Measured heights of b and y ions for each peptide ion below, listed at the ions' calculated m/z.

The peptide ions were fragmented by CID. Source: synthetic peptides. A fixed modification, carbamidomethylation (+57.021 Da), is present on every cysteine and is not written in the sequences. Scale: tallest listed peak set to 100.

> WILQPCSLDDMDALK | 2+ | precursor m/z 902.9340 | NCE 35
300.171 | 6 "b2"
413.255 | 4 "b3"
541.313 | 9 "b4"
577.301 | 2 "y5"
632.781 | 14 "y11 2+"
692.328 | 2 "y6"
696.810 | 2 "y12 2+"
753.352 | 6 "y13 2+"
807.355 | 4 "y7"
885.429 | 2 "b7"
920.439 | 2 "y8"
998.513 | 1 "b8"
1007.471 | 3 "y9"
1113.540 | 2 "b9"
1167.502 | 2 "y10"
1228.567 | 2 "b10"
1264.555 | 100 "y11"
1392.613 | 6 "y12"
1474.634 | 1 "b12"
1505.697 | 9 "y13"
1658.755 | 1 "b14"

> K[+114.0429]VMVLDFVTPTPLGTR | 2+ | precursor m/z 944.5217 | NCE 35
333.188 | 3 "y3"
342.214 | 7 "b2"
421.740 | 1 "y8 2+"
446.272 | 1 "y4"
473.254 | 14 "b3"
523.789 | 1 "b8 2+"
543.325 | 18 "y5"
544.809 | 3 "y10 2+"
572.322 | 24 "b4"
574.313 | 4 "b9 2+"
644.373 | 3 "y6"
658.864 | 2 "y12 2+"
673.363 | 1 "b11 2+"
685.407 | 25 "b5"
708.398 | 1 "y13 2+"
721.889 | 1 "b12 2+"
741.425 | 93 "y7"
773.919 | 2 "y14 2+"
778.431 | 2 "b13 2+"
800.433 | 21 "b6"
806.942 | 1 "b14 2+"
823.453 | 1 "y15 2+"
842.473 | 100 "y8"
857.466 | 2 "b15 2+"
947.502 | 1 "b7"
1046.570 | 53 "b8"
1088.610 | 32 "y10"
1147.618 | 43 "b9"
1203.637 | 42 "y11"
1244.671 | 2 "b10"
1316.721 | 48 "y12"
1345.718 | 10 "b11"
1415.789 | 21 "y13"
1546.830 | 28 "y14"
1555.855 | 3 "b13"
1612.877 | 1 "b14"
1713.924 | 2 "b15"

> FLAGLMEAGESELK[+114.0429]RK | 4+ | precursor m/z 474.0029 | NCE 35
261.160 | 7 "b2"
329.722 | 5 "y4 2+"
332.197 | 2 "b3"
354.196 | 2 "y8 3+"
377.875 | 18 "y9 3+"
389.218 | 4 "b4"
394.243 | 1 "y5 2+"
420.890 | 9 "y10 3+"
437.759 | 7 "y6 2+"
464.570 | 12 "y11 3+"
502.302 | 38 "b5"
530.791 | 100 "y8 2+"
545.352 | 25 "y3"
566.309 | 51 "y9 2+"
582.645 | 1 "y15 3+"
582.966 | 1 "b15 3+"
630.831 | 39 "y10 2+"
633.343 | 14 "b6"
658.436 | 2 "y4"
696.351 | 4 "y11 2+"
762.385 | 19 "b7"

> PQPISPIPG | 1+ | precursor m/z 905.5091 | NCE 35
383.229 | 7 "y4"
436.255 | 15 "b4"
470.261 | 7 "y5"
523.287 | 28 "b5"
620.340 | 4 "b6"
680.398 | 83 "y7"
733.424 | 100 "b7"
808.456 | 2 "y8"
830.477 | 11 "b8"

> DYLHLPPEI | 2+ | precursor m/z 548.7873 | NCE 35
261.145 | 3 "y2"
279.098 | 3 "b2"
321.666 | 1 "b5 2+"
353.200 | 4 "y6 2+"
358.197 | 10 "y3"
370.192 | 3 "b6 2+"
392.182 | 6 "b3"
409.742 | 3 "y7 2+"
418.719 | 24 "b7 2+"
455.250 | 18 "y4"
483.240 | 100 "b8 2+"
491.274 | 21 "y8 2+"
529.241 | 9 "b4"
568.334 | 6 "y5"
642.325 | 12 "b5"
705.393 | 4 "y6"
739.377 | 10 "b6"
818.477 | 9 "y7"
836.430 | 4 "b7"
965.473 | 28 "b8"

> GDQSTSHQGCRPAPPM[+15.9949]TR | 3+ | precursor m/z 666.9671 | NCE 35
301.114 | 4 "b3"
388.146 | 7 "b4"
471.253 | 15 "y8 2+"
529.701 | 7 "b10 2+"
551.268 | 7 "y9 2+"
576.226 | 7 "b6"
579.779 | 59 "y10 2+"
607.752 | 37 "b11 2+"
617.308 | 19 "y5"
643.808 | 67 "y11 2+"
691.797 | 15 "b13 2+"
712.338 | 59 "y12 2+"
713.285 | 19 "b7"
755.854 | 100 "y13 2+"
785.397 | 37 "y7"
806.378 | 81 "y14 2+"
841.344 | 26 "b8"
849.894 | 100 "y15 2+"
862.367 | 7 "b16 2+"
912.891 | 4 "b17 2+"
913.923 | 7 "y16 2+"

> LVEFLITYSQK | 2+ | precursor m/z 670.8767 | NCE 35
213.160 | 14 "b2"
275.171 | 4 "y2"
342.202 | 13 "b3"
362.203 | 56 "y3"
489.271 | 21 "b4"
500.279 | 1 "y8 2+"
525.267 | 69 "y4"
564.800 | 18 "y9 2+"
602.355 | 61 "b5"
614.335 | 2 "y10 2+"
626.314 | 98 "y5"
715.439 | 65 "b6"
739.398 | 100 "y6"
816.487 | 45 "b7"
852.483 | 39 "y7"
979.550 | 32 "b8"
999.551 | 40 "y8"
1066.582 | 8 "b9"
1128.594 | 78 "y9"
1194.641 | 6 "b10"
1227.662 | 2 "y10"